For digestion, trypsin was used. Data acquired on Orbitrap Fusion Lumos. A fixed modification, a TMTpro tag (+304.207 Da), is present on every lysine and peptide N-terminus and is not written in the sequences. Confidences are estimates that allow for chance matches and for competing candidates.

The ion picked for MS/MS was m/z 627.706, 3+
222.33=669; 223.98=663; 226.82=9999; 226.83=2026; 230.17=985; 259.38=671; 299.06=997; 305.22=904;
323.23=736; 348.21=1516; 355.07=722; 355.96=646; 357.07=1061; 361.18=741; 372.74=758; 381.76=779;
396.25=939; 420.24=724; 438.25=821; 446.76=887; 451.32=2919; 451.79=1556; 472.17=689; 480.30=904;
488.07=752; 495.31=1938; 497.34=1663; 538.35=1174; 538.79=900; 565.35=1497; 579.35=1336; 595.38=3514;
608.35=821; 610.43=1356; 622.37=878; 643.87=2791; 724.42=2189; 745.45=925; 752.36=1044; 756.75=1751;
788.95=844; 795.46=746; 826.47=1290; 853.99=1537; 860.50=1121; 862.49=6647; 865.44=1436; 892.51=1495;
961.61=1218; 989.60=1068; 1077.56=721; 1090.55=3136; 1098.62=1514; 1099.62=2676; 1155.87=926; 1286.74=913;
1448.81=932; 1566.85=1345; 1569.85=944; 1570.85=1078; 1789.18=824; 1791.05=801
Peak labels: tag ion = 305.22, y6-17(2+) = 438.25, y6(2+) = 446.76, y1 = 451.32, b5(2+) = 451.79, b6(2+) = 495.31, y2 = 538.35, b8(2+) = 579.35, y3 = 595.38, b9(2+) = 643.87, y4 = 724.42, y6 = 892.51, a6 = 961.61, b6 = 989.60, b9 = 1286.74
Candidate sequences: {"RLNTLSPAEGSK": "99%"}
PTMs: only the fixed ones; Explained intensity: 27%; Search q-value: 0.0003